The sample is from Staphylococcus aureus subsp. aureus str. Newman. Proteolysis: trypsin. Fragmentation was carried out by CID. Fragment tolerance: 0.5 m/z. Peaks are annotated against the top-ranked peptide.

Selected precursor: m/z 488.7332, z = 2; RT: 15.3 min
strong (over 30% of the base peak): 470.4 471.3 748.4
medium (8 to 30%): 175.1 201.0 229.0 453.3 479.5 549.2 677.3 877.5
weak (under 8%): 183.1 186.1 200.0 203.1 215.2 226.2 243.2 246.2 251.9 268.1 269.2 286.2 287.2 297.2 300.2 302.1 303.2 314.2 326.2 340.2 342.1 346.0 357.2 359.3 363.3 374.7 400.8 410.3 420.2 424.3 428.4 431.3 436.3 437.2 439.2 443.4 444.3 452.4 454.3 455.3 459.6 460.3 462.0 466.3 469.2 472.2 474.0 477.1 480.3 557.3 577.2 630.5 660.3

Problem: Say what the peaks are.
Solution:
y4: 420.2
y5: 549.2
y6: 677.3
y7: 748.4
y7^2: 374.7
y8: 877.5
b2: 229.0
b3: 300.2
b4: 428.4
b5: 557.3
b4-H2O: 410.3
a2: 201.0
prec-H2O^2: 479.5

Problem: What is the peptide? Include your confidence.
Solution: VEAQEGSEK
Match confidence: confident
Close rivals: none in contention

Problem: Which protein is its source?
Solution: Small ribosomal subunit protein uS19 (rpsS, A6QJ88), residues 19 to 27.

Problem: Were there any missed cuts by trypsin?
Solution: None.

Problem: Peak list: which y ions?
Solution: y4, y5, y6, y7 and y8.